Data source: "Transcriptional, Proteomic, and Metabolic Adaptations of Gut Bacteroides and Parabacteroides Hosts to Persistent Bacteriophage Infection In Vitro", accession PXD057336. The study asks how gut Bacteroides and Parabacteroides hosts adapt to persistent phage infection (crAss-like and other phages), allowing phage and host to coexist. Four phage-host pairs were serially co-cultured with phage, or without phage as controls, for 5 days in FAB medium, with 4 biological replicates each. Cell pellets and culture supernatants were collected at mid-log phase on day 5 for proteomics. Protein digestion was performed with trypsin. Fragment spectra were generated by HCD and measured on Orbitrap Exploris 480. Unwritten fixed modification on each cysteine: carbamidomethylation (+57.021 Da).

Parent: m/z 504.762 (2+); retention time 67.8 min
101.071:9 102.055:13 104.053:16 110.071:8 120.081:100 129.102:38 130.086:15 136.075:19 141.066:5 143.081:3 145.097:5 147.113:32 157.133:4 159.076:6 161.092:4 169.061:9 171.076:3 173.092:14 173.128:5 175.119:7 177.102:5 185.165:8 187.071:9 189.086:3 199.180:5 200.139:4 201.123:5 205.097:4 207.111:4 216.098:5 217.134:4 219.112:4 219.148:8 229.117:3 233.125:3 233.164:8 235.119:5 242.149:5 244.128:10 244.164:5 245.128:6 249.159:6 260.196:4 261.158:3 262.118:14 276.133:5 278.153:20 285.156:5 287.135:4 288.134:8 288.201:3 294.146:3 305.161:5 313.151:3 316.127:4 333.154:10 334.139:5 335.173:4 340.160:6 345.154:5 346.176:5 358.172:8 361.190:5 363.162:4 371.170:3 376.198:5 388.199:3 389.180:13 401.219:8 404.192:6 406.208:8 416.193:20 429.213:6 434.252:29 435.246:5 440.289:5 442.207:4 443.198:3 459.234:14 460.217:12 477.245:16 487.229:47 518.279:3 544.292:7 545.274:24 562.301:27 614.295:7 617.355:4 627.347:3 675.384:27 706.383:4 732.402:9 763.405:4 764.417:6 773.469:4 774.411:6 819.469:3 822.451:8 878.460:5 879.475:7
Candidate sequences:
- EGFLQGVMK	0.99
Modified residues: none
Calculated monoisotopic mass: 1007.5110 Da
Intensity explained: 44%
Precursor neutral mass: 1007.509 Da
Stretches of unproven order: Q5-V7
Peak assignments: 101.071 immonium Q; 102.055 a1; 104.053 immonium M; 120.081 immonium F; 129.102 y1-H2O; 130.086 y1-NH3; 147.113 y1; 159.076 a2; 169.061 b2-H2O; 187.071 b2; 278.153 y2; 285.156 QGV internal; 316.127 b3-H2O; 334.139 b3; 416.193 QGVM internal; 429.213 b4-H2O; 545.274 y5-NH3; 562.301 y5; 614.295 b6-H2O; 675.384 y6; 822.451 y7; 879.475 y8